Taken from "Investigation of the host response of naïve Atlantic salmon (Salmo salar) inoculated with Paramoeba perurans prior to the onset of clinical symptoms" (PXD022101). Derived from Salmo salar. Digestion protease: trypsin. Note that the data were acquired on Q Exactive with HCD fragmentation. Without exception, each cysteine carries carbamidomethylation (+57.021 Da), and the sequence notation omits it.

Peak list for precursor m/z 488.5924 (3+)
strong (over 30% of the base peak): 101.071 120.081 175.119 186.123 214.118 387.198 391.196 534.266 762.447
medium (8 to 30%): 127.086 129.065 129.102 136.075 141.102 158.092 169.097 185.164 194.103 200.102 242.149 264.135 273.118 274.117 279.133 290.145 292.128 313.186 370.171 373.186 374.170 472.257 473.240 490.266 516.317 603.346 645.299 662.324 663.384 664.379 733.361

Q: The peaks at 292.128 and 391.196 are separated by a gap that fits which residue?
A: Taking the difference yields 99.068, in agreement with valine (V), residue mass 99.068.

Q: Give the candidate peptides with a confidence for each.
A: QYVVLQAQFPDR, probability 0.99

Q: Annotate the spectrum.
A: y1 (175.119), Imm-F (120.081), y3 (387.198), y4 (534.266), a1 (101.071), b3 (391.196), y2 (290.145), b4 (490.266), y6 (733.361), Imm-Y (136.075), b3-NH3 (374.170), y5 (662.324), b4-H2O (472.257), y3-NH3 (370.171), b2 (292.128), y5-NH3 (645.299), b3-H2O (373.186), internal QA (200.102), b4-NH3 (473.240), internal LQ (242.149), internal LQA (313.186), a2 (264.135), b5 (603.346), b2-H2O (274.117), y3(2+) (194.103), y1-NH3 (158.092), y2-NH3 (273.118)